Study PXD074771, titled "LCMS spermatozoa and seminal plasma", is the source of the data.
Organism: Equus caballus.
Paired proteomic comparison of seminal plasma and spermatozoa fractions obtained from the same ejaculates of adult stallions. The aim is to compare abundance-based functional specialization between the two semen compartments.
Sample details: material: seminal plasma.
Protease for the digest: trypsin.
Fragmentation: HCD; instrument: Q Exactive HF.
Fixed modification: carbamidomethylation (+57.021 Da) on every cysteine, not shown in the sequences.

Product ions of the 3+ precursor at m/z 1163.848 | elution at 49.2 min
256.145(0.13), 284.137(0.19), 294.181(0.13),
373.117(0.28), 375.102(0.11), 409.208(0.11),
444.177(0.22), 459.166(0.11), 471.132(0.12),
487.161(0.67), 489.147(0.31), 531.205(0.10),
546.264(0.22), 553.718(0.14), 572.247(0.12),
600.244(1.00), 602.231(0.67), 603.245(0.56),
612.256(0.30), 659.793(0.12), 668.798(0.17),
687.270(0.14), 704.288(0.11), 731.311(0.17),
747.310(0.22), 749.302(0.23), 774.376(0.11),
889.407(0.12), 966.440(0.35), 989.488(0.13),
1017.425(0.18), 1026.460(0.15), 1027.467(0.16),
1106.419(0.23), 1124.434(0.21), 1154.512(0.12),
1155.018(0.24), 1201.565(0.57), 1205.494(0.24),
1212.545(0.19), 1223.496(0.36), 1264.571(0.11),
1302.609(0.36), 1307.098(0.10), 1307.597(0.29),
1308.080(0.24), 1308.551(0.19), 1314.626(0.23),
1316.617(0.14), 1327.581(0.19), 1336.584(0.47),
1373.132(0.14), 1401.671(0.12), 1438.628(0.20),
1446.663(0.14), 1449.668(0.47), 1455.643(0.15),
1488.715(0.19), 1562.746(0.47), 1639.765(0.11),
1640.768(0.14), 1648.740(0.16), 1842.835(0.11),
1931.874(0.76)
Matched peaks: y2 = 294.18, b3 = 373.12, y3 = 409.21, a4 = 459.17, b4 = 487.16, y4 = 546.26, a5 = 572.25, b5 = 600.24, PNSWSD internal = 687.27, b6 = 747.31, y6 = 774.38, y7 = 889.41, y8 = 1026.46, y8 M+1 = 1027.47, y19-NH3++ = 1154.51, y19-NH3++ M+1 = 1155.02, y9 = 1212.55
Peptide: (+26.02)-CGENLFMSSIPNSWSDAIQNWHDEVHDFK [uncertain]